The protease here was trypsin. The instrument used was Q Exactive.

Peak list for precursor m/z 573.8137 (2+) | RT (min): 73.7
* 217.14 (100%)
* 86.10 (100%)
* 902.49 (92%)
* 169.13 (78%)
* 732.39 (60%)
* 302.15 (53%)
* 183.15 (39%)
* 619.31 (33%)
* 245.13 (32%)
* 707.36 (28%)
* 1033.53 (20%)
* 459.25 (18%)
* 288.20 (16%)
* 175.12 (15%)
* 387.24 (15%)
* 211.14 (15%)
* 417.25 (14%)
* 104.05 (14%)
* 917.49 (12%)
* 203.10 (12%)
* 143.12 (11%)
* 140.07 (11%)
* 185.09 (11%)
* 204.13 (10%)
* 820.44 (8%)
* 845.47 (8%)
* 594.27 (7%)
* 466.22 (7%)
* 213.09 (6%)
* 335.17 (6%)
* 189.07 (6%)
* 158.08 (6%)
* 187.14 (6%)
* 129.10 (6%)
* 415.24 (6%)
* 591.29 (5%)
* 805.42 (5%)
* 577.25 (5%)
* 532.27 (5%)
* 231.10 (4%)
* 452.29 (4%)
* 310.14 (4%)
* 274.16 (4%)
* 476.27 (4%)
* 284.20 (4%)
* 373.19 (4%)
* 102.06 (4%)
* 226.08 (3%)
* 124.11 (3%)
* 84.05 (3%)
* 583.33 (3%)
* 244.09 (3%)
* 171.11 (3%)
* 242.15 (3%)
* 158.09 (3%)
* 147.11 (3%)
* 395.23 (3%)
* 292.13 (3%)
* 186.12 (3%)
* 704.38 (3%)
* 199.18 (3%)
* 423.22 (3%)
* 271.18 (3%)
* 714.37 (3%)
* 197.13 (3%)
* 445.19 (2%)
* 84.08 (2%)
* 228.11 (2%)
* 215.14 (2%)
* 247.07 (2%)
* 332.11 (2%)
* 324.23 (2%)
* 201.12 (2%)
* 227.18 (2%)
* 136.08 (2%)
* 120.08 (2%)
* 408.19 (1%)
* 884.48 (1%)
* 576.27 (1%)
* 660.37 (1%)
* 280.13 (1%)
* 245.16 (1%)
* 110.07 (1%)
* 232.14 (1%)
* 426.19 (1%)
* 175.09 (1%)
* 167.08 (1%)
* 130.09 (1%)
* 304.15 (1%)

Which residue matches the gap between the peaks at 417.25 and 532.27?
The spacing of 115.02 matches aspartate (D), whose residue mass is 115.03.

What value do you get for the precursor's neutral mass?
That works out to 1145.613 Da: (m/z − 1.00728) × 2.

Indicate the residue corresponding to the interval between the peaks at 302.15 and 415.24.
The distance between the peaks is 113.09, which fits the residue mass of leucine or isoleucine (L/I), 113.08.

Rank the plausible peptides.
{"IMGIISDELR": "99%"}

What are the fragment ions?
imm(E-H2O) at 84.05, imm(L/I) at 86.10, imm(E) at 102.06, imm(M) at 104.05, internal-GI-CO at 143.12, y1-NH3 at 158.09, internal-GI at 171.11, y1 at 175.12, internal-MG at 189.07, internal-II-CO at 199.18, internal-IS at 201.12, a2 at 217.14, internal-II at 227.18, b2 at 245.13, y2-NH3 at 271.18, a3 at 274.16, internal-GII at 284.20, y2 at 288.20, b3 at 302.15, internal-SDE at 332.11, a4 at 387.24, b4 at 415.24, y3 at 417.25, internal-ISDE at 445.19, y4 at 532.27, y5 at 619.31, y6-H2O at 714.37, y6 at 732.39, y7 at 845.47, y8-H2O at 884.48, y8 at 902.49, y9 at 1033.53

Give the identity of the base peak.
m/z 217.14 is labelled a2, which refers to the first 2 residues (IM), charge 1+, minus CO.